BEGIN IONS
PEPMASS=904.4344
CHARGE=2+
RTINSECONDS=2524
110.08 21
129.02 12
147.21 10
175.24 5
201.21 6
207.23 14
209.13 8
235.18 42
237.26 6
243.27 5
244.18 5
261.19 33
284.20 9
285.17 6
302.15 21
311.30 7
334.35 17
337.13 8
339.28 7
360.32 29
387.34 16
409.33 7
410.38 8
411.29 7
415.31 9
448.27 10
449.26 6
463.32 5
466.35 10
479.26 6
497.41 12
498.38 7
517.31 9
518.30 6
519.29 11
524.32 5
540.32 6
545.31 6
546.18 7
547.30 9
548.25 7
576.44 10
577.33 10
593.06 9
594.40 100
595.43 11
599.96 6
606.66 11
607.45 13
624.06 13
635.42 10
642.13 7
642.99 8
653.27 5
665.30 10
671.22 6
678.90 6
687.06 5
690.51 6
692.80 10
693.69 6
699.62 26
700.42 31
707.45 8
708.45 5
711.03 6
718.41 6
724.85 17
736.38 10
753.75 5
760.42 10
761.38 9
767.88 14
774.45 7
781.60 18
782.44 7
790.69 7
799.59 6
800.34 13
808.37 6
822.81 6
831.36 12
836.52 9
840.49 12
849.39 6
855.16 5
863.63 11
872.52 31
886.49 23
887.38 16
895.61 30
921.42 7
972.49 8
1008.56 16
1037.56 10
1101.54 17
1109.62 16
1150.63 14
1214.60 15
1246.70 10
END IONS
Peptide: VSDIM[Oxidation]HTGDEIPHVNK
Assignment confidence: 99%
Modified residues: oxidation on M5 | Elemental formula: C76H122N22O27S | Theoretical neutral mass: 1806.8570 Da | Matched intensity: 41% | Bonds covered: 13 of 15 | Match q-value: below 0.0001 | Precursor neutral mass: 1806.854 Da | Order not fixed by the main ion series: S2-D3, G8-D9
Fragment ions:
110.08 imm H
147.21 y1
243.27 y2-H2O
244.18 y2-NH3
261.19 y2
284.20 b3-H2O
302.15 b3
360.32 y3
387.34 a4
415.31 b4
479.26 y4-H2O
497.41 y4
545.31 b5-NH3
576.44 y5-H2O
594.40 y5
595.43 y5 M+1
624.06 y11²⁺
690.51 y6-NH3
707.45 y6
724.85 b13²⁺
800.34 b7
836.52 y7
855.16 y15²⁺
895.61 precursor-H2O²⁺
972.49 b9
1008.56 y9
1101.54 b10
1109.62 y10
1214.60 b11
1246.70 y11

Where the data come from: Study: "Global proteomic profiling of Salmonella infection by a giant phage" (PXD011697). Recorded for this sample: organism: Salmonella enterica serovar Typhimurium; material: cells; medium: M9CA medium with glucose. The protease here was trypsin. Acquisition instrument: Orbitrap Fusion Lumos. MS2 resolution: low (0.5 m/z tolerance).